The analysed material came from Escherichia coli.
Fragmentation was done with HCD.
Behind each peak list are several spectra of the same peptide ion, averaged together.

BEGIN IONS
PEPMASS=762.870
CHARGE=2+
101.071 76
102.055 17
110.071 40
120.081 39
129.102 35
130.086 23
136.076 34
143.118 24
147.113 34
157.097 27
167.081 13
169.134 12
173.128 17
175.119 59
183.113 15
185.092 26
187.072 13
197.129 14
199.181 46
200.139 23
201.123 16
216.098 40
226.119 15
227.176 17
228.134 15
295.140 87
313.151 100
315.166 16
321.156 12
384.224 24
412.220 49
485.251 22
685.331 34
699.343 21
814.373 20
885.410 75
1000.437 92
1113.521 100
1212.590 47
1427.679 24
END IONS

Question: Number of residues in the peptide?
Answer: The peptide is 13 residues long.

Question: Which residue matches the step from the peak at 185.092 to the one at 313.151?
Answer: The separation is 128.059, consistent with glutamine (Q) at residue mass 128.059.

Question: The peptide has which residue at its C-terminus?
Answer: Arginine (R)

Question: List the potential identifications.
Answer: PSQVIDAEAEFYR
Est. probability: 0.99

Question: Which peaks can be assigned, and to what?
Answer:
mz,ion
101.071,imm. Q
102.055,imm. E
120.081,imm. F
136.076,imm. Y
157.097,a2
167.081,b2-H2O
175.119,y1
185.092,b2
187.072,int DA
200.139,int QV-CO
216.098,int SQ
228.134,int QV
295.140,b3-H2O
313.151,b3
315.166,int SQV
321.156,y2-NH3
384.224,a4
412.220,b4
485.251,y3
685.331,y5
814.373,y6
885.410,y7
1000.437,y8
1113.521,y9
1212.590,y10
1427.679,y12

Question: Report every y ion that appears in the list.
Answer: y1, y3, y5, y6, y7, y8, y9, y10 and y12.

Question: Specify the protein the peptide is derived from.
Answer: Cysteine desulfurase (sufS, P77444), residues 36 to 48.

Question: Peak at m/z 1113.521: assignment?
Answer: The peak at m/z 1113.521 is assigned to y9, which represents the last 9 residues (IDAEAEFYR), charge 1+.

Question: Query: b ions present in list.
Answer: b2, b3 and b4.